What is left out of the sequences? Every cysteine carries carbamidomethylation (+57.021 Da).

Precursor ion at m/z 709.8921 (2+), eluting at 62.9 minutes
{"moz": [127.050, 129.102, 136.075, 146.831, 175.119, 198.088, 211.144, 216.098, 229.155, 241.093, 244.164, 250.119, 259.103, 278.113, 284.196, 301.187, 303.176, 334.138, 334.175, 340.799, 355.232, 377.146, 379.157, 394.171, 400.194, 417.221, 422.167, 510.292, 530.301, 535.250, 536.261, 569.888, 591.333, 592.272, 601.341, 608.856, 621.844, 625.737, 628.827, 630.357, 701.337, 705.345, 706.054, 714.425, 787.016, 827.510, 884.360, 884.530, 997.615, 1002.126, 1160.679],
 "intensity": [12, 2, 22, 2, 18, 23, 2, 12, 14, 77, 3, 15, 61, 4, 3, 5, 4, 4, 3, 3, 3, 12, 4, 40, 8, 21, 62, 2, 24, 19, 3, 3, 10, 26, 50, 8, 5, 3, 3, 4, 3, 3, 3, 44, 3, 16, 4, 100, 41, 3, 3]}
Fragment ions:
mz,ion
175.119,y1
303.176,y2
417.221,y3
530.301,y4
601.341,y5
714.425,y6
827.510,y7
884.530,y8
997.615,y9
1160.679,y10
259.103,b2
422.167,b3
535.250,b4
592.272,b5
400.194,y3-NH3
241.093,b2-H2O
394.171,a3
250.119,internal-NY-CO
278.113,internal-NY
284.196,internal-LGL
334.175,internal-YLG
355.232,internal-GLLA
136.075,imm Y
Assignment: (carb)-TNYLGLLAINQR
Probability correct: 0.99
Close rivals: -
Mods: carbamylation on the N-terminus
Molecular formula: C62H103N19O19
Theoretical neutral mass: 1417.7678 Da
Matched intensity: 81%
Cleavages seen: 10 of 11
Source protein: Eosinophil peroxidase (EPX, P11678)
Location: 329-340
Protein's organism: Homo sapiens
Neutral mass: 1417.770 Da
Order taken from the database: T1-N2

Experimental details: The sample comes from Homo sapiens. Sample details: material: lung tissue; clinical group: lung squamous cell carcinoma tumor; method: label-free LC-MS/MS, Q Exactive, basic reversed-phase fractionation; fraction: bRPLC fraction 01. Peptides were produced with trypsin as the protease. Fragmentation type: HCD.